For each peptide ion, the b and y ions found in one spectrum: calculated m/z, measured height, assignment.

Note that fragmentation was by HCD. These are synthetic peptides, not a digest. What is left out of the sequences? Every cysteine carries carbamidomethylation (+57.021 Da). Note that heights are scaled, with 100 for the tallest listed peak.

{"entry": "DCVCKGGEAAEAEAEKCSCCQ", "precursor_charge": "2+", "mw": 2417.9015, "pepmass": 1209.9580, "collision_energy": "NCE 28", "peakList": [[276.065,54.5,"b2"],[307.107,45.5,"y2"],[375.133,72.7,"b3"],[467.138,27.3,"y3"],[535.164,45.5,"b4"],[554.170,36.4,"y4"],[714.200,54.5,"y5"],[720.280,27.3,"b6"],[842.295,100.0,"y6"],[906.344,72.7,"b8"],[933.377,18.2,"b17^2"],[942.880,54.5,"y17^2"],[971.338,54.5,"y7"],[977.382,45.5,"b9"],[1022.895,81.8,"y18^2"],[1042.375,72.7,"y8"],[1048.419,45.5,"b10"],[1056.908,36.4,"b19^2"],[1072.429,72.7,"y19^2"],[1136.923,63.6,"b20^2"],[1152.445,100.0,"y20^2"],[1171.418,27.3,"y9"],[1177.461,63.6,"b11"],[1242.455,54.5,"y10"],[1248.498,27.3,"b12"],[1371.497,27.3,"y11"],[1377.541,18.2,"b13"],[1442.534,27.3,"y12"]]}

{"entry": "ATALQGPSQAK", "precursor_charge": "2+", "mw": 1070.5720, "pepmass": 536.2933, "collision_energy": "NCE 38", "peakList": [[147.113,5.6,"y1"],[173.092,21.4,"b2"],[218.150,11.2,"y2"],[244.129,12.4,"b3"],[265.650,2.2,"y5^2"],[346.208,9.0,"y3"],[357.213,6.7,"b4"],[358.190,1.1,"y7^2"],[433.241,7.9,"y4"],[530.293,29.2,"y5"],[587.315,100.0,"y6"],[715.373,19.1,"y7"],[828.457,18.0,"y8"],[899.495,15.7,"y9"]]}

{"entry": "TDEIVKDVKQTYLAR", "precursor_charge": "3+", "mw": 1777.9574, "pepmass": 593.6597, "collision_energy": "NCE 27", "peakList": [[175.119,14.3,"y1"],[217.082,47.6,"b2"],[246.156,9.5,"y2"],[346.124,52.4,"b3"],[359.240,14.3,"y3"],[376.208,9.5,"y6^2"],[440.256,19.0,"y7^2"],[459.209,23.8,"b4"],[489.790,100.0,"y8^2"],[522.303,28.6,"y4"],[547.304,9.5,"y9^2"],[558.277,14.3,"b5"],[578.814,19.0,"b10^2"],[611.351,42.8,"y10^2"],[623.351,52.4,"y5"],[660.885,85.7,"y11^2"],[717.427,42.8,"y12^2"],[751.410,47.6,"y6"],[781.949,76.2,"y13^2"],[801.399,52.4,"b7"],[839.462,23.8,"y14^2"],[879.505,4.8,"y7"],[900.467,19.0,"b8"],[1028.562,9.5,"b9"],[1093.600,4.8,"y9"]]}

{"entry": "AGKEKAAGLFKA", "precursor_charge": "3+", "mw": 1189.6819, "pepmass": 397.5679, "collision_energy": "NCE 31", "peakList": [[129.066,28.0,"b2"],[183.113,3.0,"y3^2"],[218.150,100.0,"y2"],[239.655,3.0,"y4^2"],[257.161,18.0,"b3"],[257.653,18.0,"b5^2"],[293.171,39.0,"b6^2"],[303.684,4.0,"y6^2"],[328.690,13.0,"b7^2"],[339.203,5.0,"y7^2"],[357.201,4.0,"b8^2"],[365.218,68.0,"y3"],[386.203,45.0,"b4"],[413.743,15.0,"b9^2"],[467.771,11.0,"y9^2"],[478.302,15.0,"y4"],[487.277,34.0,"b10^2"],[514.298,45.0,"b5"],[531.819,15.0,"y10^2"],[535.324,89.0,"y5"],[551.324,9.0,"b11^2"],[560.330,54.0,"y11^2"],[585.336,51.0,"b6"],[606.361,51.0,"y6"],[656.373,11.0,"b7"],[677.398,28.0,"y7"],[713.394,16.0,"b8"],[805.493,11.0,"y8"],[826.478,46.0,"b9"],[934.536,11.0,"y9"],[973.547,6.0,"b10"]]}